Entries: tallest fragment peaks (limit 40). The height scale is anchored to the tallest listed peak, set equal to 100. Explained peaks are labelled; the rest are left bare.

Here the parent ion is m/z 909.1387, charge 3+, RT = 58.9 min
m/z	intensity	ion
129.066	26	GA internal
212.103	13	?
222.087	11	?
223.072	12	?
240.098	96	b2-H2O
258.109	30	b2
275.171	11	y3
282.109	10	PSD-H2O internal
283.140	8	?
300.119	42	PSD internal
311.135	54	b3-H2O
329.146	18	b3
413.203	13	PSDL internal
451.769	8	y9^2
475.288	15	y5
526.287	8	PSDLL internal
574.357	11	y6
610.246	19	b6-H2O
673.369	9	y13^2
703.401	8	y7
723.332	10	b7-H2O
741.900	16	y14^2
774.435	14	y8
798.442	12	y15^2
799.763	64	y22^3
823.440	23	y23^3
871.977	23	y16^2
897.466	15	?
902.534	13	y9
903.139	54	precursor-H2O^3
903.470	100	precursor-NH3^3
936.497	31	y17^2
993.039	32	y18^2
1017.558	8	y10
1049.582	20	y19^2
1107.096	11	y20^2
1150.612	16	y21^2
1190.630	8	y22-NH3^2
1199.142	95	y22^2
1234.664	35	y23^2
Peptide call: EQAPSDLLEFLHSQIDKAEVSIGAK
ID confidence: 99%
Close rivals: nothing close
Modifications: none; Formula: C120H193N31O41; Theoretical neutral mass: 2724.3970 Da; Intensity explained: 94%; Taxon: Homo sapiens; Measured neutral mass: 2724.394 Da; Order not shown by the fragments: E1-Q2, S13-I15, S21-I22, G23-K25

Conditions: Species: Homo sapiens. The digest was prepared with trypsin. Fragmentation used: HCD.